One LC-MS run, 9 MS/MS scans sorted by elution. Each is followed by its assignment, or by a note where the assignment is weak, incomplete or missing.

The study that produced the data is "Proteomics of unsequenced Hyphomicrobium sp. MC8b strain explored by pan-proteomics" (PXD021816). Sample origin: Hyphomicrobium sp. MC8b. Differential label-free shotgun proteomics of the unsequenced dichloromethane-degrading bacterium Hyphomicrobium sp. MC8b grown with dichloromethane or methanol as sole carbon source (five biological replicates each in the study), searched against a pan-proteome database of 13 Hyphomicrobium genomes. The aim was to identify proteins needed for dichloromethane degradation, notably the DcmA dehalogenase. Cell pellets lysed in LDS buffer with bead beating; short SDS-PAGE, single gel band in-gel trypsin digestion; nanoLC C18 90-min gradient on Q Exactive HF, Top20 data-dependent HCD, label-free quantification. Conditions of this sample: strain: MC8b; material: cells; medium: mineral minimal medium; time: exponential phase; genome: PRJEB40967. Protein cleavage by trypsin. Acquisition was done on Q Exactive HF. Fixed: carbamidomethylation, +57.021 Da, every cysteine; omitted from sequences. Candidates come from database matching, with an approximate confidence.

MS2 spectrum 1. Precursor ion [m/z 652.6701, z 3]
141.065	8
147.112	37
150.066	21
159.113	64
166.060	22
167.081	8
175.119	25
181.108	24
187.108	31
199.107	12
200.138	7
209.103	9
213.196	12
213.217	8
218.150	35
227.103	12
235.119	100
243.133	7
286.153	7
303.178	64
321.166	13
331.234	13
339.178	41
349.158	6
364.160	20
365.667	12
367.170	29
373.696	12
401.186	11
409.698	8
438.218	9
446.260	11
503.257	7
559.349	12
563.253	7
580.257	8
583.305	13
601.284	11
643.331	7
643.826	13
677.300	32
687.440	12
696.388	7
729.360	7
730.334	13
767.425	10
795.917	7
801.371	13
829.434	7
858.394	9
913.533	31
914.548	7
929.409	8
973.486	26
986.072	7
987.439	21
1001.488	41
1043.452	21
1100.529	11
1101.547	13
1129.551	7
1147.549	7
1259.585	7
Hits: unassigned

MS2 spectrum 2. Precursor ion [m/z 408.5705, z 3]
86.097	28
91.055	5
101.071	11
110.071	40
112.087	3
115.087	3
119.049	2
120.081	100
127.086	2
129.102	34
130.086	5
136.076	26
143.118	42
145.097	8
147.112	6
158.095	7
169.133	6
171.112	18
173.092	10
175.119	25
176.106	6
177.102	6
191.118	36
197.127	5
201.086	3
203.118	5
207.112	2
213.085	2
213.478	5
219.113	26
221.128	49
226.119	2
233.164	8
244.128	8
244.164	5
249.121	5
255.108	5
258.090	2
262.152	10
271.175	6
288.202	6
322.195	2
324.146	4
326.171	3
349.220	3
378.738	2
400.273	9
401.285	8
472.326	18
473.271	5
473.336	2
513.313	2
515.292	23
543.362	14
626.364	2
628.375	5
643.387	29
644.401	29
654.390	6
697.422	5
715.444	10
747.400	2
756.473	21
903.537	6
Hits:
#1 TFAFLKDRPK with an M+1 precursor (50%)
#2 TFAFIKDRPK with an M+1 precursor (50%)
Mass alone cannot separate the I and L versions.
Labelled peaks (first sequence):
mz,ion
147.112,y1
244.164,y2
515.292,y4
643.387,y5
322.195,y5++
756.473,y6
378.738,y6++
903.537,y7
249.121,b2
129.102,y1-H2O
130.086,y1-NH3
626.364,y5-NH3
221.128,a2
513.313,int(LKDR)
86.097,immonium L/I
112.087,immonium R-NH3
120.081,immonium F

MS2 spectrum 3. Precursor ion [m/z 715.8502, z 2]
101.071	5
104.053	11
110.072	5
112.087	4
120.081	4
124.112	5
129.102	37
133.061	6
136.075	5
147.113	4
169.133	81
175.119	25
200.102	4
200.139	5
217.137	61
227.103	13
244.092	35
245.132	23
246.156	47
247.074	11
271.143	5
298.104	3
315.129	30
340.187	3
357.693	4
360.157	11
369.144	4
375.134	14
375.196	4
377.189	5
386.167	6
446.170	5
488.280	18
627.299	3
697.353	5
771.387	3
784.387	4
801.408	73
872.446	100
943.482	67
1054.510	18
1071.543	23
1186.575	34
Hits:
#1 LMDQAASPEIE(+14.02)GR (70%)
#2 LMDQAASPEIEGR(+14.02) (15%)
The peaks do not settle the modification site.
Labelled peaks (first sequence):
mz,ion
175.119,y1
375.196,y3
488.280,y4
357.693,y6++
801.408,y7
872.446,y8
943.482,y9
1071.543,y10
1186.575,y11
245.132,b2
360.157,b3
697.353,y6-NH3
784.387,y7-NH3
1054.510,y10-NH3
217.137,a2
200.102,int(QA)
227.103,int(PE)
244.092,int(DQ)
247.074,int(MD)
315.129,int(DQA)
340.187,int(PEI)
375.134,int(MDQ)
386.167,int(DQAA)
446.170,int(MDQA)
101.071,immonium Q
104.053,immonium M
112.087,immonium R-NH3

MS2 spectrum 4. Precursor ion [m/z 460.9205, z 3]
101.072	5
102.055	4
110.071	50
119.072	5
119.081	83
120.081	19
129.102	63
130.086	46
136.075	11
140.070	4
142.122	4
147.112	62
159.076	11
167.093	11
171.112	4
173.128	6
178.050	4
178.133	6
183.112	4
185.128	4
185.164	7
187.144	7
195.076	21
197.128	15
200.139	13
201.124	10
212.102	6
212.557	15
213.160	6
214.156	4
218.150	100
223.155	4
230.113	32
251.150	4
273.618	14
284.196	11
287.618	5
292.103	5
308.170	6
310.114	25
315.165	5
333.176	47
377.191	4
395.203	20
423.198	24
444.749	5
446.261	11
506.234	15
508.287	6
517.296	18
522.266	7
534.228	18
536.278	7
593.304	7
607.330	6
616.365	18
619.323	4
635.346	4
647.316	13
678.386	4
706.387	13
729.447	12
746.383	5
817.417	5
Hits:
#1 TQLDGHLVALN(+0.98)AK (99%)
Labelled peaks:
mz,ion
147.112,y1
218.150,y2
333.176,y3
167.093,y3++
446.261,y4
517.296,y5
616.365,y6
729.447,y7
230.113,b2
129.102,y1-H2O
130.086,y1-NH3
200.139,y2-H2O
201.124,y2-NH3
315.165,y3-H2O
212.102,b2-H2O
171.112,int(VA)
185.128,int(AL)
185.164,int(LV-CO)
213.160,int(LV)
223.155,int(HL-CO)
251.150,int(HL)
284.196,int(LVA)
308.170,int(GHL)
310.114,int(DGH)
423.198,int(LDGH)
101.072,immonium Q
110.071,immonium H

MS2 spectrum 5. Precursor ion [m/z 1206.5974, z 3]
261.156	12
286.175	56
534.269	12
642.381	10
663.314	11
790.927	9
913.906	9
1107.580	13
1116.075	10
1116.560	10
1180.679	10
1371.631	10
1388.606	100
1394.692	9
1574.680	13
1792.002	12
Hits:
#1 TAIVKDGMIHVQSGAGIVHDSIPENEQQECINK (50%)
Labelled peaks:
mz,ion
261.156,y2
534.269,y4
663.314,y5
1388.606,y11
286.175,b3

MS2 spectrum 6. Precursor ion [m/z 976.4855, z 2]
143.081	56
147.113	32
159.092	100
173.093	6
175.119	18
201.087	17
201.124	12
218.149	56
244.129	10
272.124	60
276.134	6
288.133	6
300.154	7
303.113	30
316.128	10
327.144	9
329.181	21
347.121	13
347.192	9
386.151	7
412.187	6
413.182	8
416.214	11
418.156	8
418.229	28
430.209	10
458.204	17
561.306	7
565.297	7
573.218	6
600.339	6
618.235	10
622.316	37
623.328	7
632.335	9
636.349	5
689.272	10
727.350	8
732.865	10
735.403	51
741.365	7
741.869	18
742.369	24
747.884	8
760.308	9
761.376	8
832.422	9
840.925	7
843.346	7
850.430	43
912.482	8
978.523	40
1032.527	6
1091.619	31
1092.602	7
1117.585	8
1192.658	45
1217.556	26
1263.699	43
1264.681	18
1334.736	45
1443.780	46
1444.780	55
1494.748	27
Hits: unidentified

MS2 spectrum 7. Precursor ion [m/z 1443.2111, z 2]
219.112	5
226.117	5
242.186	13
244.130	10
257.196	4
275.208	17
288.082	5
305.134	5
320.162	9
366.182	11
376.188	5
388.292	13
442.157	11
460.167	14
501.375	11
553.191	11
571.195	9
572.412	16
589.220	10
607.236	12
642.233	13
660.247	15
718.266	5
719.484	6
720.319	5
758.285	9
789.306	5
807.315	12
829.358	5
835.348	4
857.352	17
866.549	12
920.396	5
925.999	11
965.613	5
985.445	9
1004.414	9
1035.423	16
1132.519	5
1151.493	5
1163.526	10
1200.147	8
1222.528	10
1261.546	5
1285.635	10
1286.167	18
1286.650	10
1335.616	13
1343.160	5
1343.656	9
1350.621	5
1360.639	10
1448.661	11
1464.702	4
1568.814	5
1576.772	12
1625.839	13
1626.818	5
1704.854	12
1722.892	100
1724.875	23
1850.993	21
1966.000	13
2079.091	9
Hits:
#1 AEN(+0.98)GDTAFLDKPGSEEEEVFFALLKK (95%)
Labelled peaks:
mz,ion
275.208,y2
388.292,y3
501.375,y4
572.412,y5
719.484,y6
866.549,y7
965.613,y8
1568.814,y13
1625.839,y14
1722.892,y15
1850.993,y16
925.999,y16++
1966.000,y17
2079.091,y18
1285.635,y23++
1343.160,y24++
660.247,b7
807.315,b8
920.396,b9
1035.423,b10
1163.526,b11
257.196,y2-H2O
571.195,b6-H2O
642.233,b7-H2O
789.306,b8-H2O
219.112,int(AF)
242.186,int(LK)
244.130,int(DK)
288.082,int(N(+0.98)GD)
320.162,int(TAF)
366.182,int(FFA)
376.188,int(FLD)
1343.656,y24++ isotope

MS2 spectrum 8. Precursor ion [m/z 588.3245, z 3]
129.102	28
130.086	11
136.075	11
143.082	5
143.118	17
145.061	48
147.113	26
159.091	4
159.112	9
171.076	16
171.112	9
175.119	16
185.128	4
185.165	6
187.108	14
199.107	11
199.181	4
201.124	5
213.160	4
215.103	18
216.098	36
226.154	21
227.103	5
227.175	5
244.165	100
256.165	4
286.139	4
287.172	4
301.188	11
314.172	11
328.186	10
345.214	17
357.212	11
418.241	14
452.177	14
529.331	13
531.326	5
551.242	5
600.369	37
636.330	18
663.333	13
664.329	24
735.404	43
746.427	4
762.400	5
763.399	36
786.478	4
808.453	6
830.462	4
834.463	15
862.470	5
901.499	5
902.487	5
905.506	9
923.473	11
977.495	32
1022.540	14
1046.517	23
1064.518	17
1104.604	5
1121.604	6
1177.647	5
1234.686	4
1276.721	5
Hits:
#1 SGAVDVLVVDSVAALTPK and a sodium ion in place of a proton (+21.982 Da), position not fixed by the fragments (90%)
Labelled peaks:
mz,ion
147.113,y1
244.165,y2
345.214,y3
529.331,y5
600.369,y6
786.478,y8
901.499,y9
145.061,b2
216.098,b3
452.177,b5
551.242,b6
664.329,b7
763.399,b8
862.470,b9
977.495,b10
1064.518,b11
129.102,y1-H2O
130.086,y1-NH3
226.154,y2-H2O
328.186,y3-NH3
256.165,y5-H2O++
1046.517,b11-H2O
636.330,a7
735.404,a8
143.082,int(AA)
143.118,int(AV-CO)
159.112,int(SV-CO)
171.112,int(AV)
185.128,int(AL)
185.165,int(VL-CO)
187.108,int(SV)
199.107,int(TP)
213.160,int(VL)
215.103,int(VD)
314.172,int(VVD)
357.212,int(AALT)

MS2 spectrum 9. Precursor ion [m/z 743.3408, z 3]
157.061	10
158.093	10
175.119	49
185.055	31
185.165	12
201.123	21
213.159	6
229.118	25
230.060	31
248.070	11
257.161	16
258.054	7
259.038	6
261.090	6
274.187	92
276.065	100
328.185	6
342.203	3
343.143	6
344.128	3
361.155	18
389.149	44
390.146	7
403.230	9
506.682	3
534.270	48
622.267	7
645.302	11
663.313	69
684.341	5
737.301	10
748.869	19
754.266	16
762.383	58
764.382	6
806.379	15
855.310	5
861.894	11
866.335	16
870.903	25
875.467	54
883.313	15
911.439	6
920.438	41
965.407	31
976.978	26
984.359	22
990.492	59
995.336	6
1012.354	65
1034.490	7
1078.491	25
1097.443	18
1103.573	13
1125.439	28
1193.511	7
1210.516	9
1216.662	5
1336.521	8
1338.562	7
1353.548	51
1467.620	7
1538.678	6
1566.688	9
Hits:
#1 CDIVEDEELLDLVEMEVR with a sodium ion in place of a proton (+21.982 Da) (unlocalised) (90%)
Labelled peaks:
mz,ion
175.119,y1
274.187,y2
403.230,y3
534.270,y4
663.313,y5
762.383,y6
875.467,y7
990.492,y8
1103.573,y9
1216.662,y10
684.341,y11++
748.869,y12++
806.379,y13++
870.903,y14++
920.438,y15++
976.978,y16++
1034.490,y17++
276.065,b2
389.149,b3
1012.354,b8
1125.439,b9
1353.548,b11
158.093,y1-NH3
257.161,y2-NH3
645.302,y5-H2O
861.894,y14-H2O++
911.439,y15-H2O++
258.054,b2-H2O
248.070,a2
361.155,a3
984.359,a8
1097.443,a9
185.165,int(IV-CO)
201.123,int(DI-CO)
213.159,int(IV)
229.118,int(DI)
261.090,int(EM)
328.185,int(DIV)
342.203,int(IVE)